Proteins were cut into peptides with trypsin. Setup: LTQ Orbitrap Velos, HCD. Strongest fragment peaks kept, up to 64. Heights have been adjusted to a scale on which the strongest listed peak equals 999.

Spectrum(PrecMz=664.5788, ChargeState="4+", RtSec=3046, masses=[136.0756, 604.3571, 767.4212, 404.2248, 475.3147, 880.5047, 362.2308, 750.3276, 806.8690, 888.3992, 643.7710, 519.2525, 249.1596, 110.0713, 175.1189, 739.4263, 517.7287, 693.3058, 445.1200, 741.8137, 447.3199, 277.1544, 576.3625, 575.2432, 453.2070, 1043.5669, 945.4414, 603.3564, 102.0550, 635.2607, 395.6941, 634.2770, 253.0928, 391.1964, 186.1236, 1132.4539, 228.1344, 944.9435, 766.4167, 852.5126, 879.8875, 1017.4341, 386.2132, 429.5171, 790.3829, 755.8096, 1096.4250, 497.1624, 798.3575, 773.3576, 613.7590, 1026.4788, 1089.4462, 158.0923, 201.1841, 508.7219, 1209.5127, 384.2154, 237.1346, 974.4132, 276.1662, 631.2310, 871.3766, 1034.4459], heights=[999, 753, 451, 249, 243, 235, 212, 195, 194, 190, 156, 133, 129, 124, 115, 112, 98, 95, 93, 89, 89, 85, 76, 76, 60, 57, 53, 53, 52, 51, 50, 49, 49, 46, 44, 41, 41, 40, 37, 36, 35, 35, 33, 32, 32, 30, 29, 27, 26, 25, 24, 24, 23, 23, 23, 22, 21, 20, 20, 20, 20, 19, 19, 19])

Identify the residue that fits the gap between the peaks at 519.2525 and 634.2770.
gap=115.0245; residue=aspartate (D); residue mass=115.0269

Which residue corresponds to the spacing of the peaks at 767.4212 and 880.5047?
The interval measures 113.0835 and matches leucine or isoleucine (L/I), residue mass 113.0841.

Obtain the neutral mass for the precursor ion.
Result 2654.286 Da; calc: (m/z − 1.00728) × 4.

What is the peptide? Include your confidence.
(+304.21)-GLEYLYLNVHDEDRDDQTR (confidence 0.99)

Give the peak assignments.
* 102.06 = imm. E
* 110.07 = imm. H
* 136.08 = imm. Y
* 158.09 = y_1-NH3
* 175.12 = y_1
* 228.13 = internal-LN
* 237.13 = internal-VH
* 249.16 = internal-YL-CO
* 253.09 = internal-HD
* 276.17 = y_2
* 277.15 = internal-YL
* 362.23 = b_1
* 386.21 = y_3-H2O
* 391.20 = internal-YLN
* 395.69 = y_6(2+)
* 404.22 = y_3
* 429.52 = y_10(3+)
* 447.32 = a_2
* 453.21 = y_7(2+)
* 475.31 = b_2
* 497.16 = internal-HDED
* 508.72 = y_8-H2O(2+)
* 517.73 = y_8(2+)
* 519.25 = y_4
* 575.24 = y_9(2+)
* 576.36 = a_3
* 604.36 = b_3
* 634.28 = y_5
* 635.26 = y_10-NH3(2+)
* 643.77 = y_10(2+)
* 693.31 = y_11(2+)
* 739.43 = a_4
* 741.81 = y_12-NH3(2+)
* 750.33 = y_12(2+)
* 767.42 = b_4
* 773.36 = y_6-NH3
* 790.38 = y_6
* 798.36 = y_13-NH3(2+)
* 806.87 = y_13(2+)
* 852.51 = a_5
* 879.89 = y_14-NH3(2+)
* 880.50 = b_5
* 888.40 = y_14(2+)
* 944.94 = y_15(2+)
* 945.44 = y_15(2+) M+1
* 1026.48 = y_16(2+)
* 1034.45 = y_8
* 1043.57 = b_6
* 1132.45 = y_9-NH3

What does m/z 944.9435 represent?
m/z 944.9435, ion y_15(2+), the last 15 residues (LYLNVHDEDRDDQTR), charge 2+.

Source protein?
Cytoplasmic dynein 1 light intermediate chain 1 (Dync1li1, Q9QXU8, Rattus norvegicus), residues 98 to 116.

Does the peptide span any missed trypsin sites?
Yes, 1: after R14.